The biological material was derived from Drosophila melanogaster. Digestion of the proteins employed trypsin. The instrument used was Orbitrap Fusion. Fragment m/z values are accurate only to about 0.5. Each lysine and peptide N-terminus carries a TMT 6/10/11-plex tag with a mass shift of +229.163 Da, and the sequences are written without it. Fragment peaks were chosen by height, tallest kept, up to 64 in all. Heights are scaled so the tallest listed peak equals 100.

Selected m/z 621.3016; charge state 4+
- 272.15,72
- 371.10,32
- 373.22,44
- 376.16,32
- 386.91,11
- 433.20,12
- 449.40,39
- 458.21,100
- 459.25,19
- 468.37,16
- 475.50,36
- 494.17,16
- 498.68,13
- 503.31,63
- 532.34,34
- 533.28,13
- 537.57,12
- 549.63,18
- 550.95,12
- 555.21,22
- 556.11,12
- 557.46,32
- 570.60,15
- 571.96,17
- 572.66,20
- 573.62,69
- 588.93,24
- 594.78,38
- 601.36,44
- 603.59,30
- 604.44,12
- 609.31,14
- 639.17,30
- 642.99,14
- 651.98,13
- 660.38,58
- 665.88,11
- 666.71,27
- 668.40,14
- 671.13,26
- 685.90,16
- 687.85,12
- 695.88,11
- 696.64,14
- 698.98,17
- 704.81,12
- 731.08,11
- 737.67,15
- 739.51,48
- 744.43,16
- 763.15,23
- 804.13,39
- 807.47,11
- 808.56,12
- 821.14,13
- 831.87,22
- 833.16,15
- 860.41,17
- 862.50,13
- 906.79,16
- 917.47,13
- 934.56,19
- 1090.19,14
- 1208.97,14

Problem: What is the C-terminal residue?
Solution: Arginine, written R.

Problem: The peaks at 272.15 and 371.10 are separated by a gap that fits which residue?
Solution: Difference 98.95, in line with valine (V) (residue mass 99.07).

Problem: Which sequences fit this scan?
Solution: NTSSSGGGGASALQT(+79.97)PENVSVPR (prob. 85%); else NTSSSGGGGAS(+79.97)ALQTPENVSVPR (prob. 10%)
Same sequence; the site is what is uncertain.

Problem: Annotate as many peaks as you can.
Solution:
y4: 458.21
y2: 272.15
y11++: 660.38
y13++: 739.51
y8++: 449.40
b3: 532.34
y3: 371.10
y5: 557.46
b6: 763.15
y16++: 831.87
y4 isotope: 459.25
b9: 934.56
y17++ or b8-NH3: 860.41
b15-H3PO4++: 744.43
b3 isotope: 533.28
y12++: 695.88

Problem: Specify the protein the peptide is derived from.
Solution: Proteasomal ubiquitin receptor ADRM1 homolog (Rpn13, Q7K2G1), residues 182 to 204.